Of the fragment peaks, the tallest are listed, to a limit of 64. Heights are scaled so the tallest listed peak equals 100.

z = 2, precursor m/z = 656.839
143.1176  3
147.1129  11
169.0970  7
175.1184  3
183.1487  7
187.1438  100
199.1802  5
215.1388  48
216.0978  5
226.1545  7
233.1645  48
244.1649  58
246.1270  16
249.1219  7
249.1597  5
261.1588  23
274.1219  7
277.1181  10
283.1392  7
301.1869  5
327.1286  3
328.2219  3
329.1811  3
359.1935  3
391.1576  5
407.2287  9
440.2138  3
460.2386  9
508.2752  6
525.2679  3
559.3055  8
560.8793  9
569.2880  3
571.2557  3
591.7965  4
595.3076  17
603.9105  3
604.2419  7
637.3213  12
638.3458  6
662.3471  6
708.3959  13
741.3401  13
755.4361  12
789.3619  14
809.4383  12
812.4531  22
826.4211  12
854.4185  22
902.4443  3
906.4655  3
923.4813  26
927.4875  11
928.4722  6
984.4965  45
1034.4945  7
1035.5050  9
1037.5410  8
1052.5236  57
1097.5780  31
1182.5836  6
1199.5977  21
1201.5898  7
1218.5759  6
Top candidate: IFENTLSTYPK 0.90
Formula: C61H93N13O19
Theoretical neutral mass: 1311.6711 Da
Cleavages seen: 10 of 10
Source protein: Protein RRP5 homolog (PDCD11, Q14690)
Protein positions: 1783-1793
Species: Homo sapiens
Explained peaks:
244.1649	y2+
1052.5236	y9+
233.1645	a2+
923.4813	y8+
261.1588	b2+
1199.5977	y10+
595.3076	y5+
708.3959	y6+
809.4383	y7+
147.1129	y1+
1035.5050	y9-NH3+
407.2287	y3+
226.1545	y2-H2O+
508.2752	y4+
391.1576	internal FEN
329.1811	internal NTL

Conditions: Sample organism: Homo sapiens. Fragmentation technique: HCD.